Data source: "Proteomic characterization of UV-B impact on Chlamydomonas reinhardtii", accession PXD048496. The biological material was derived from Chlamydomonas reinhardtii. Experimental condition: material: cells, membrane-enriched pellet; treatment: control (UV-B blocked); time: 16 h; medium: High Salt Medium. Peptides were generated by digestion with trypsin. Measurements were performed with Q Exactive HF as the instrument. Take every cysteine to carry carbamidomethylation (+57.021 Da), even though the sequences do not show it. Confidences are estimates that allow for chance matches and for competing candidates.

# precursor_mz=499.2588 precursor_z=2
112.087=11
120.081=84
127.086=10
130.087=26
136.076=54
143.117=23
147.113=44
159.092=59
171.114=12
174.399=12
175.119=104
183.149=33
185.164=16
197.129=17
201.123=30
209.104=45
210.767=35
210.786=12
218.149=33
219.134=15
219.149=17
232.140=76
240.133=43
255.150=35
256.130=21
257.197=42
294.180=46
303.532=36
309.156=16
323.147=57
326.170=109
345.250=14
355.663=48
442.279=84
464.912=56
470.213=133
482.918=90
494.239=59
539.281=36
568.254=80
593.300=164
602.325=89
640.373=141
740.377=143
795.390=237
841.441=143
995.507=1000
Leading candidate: GSLFVFDGR
ID confidence: very strong
Calculated mass: 996.5029 Da
Error: +0.2 ppm
Explained intensity: 19%
Bonds covered: 5 of 8
Measured neutral mass: 996.503 Da
Order taken from the database: G1-L3, F6-D7
Matched peaks: 112.087 [imm. R-NH3] | 120.081 [imm. F] | 175.119 [y1] | 232.140 [y2] | 240.133 [b3-H2O] | 494.239 [y4] | 593.300 [y5] | 740.377 [y6]